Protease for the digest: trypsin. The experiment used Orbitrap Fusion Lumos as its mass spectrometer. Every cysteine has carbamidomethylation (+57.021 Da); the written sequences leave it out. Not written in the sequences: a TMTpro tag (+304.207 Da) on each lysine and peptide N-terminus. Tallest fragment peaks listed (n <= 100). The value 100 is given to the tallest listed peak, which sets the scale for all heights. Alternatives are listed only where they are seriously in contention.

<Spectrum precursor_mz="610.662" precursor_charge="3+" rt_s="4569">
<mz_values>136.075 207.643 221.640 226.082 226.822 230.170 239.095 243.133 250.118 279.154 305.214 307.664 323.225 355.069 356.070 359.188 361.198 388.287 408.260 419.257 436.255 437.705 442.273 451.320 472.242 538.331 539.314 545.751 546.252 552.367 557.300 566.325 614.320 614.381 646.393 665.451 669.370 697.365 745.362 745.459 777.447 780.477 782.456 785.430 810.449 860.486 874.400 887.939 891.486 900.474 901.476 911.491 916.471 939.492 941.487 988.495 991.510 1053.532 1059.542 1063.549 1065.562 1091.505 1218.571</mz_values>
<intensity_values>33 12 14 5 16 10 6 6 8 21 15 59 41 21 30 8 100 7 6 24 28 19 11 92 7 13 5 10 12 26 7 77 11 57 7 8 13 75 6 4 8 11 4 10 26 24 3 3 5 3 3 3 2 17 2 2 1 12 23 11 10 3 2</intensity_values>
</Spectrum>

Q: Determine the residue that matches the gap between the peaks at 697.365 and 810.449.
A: Difference 113.084, in line with leucine or isoleucine (L/I) (residue mass 113.084).

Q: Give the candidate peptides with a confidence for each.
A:
1. NFMLENYYK	0.99

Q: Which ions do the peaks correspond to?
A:
136.08	Imm-Y
243.13	int. LE
305.21	cleaved tag
419.26	b1
451.32	y1
538.33	a2
566.33	b2
614.38	y2
669.37	a3
697.37	b3
777.45	y3
782.46	a4
810.45	b4
891.49	y4
911.49	a5
939.49	b5
1053.53	b6
Probably mixed in: MPIVDWR, charge 2, m/z 610.84; its peaks: y2 361.20, b3 646.39, b4 745.46, y6 785.43, b5 860.49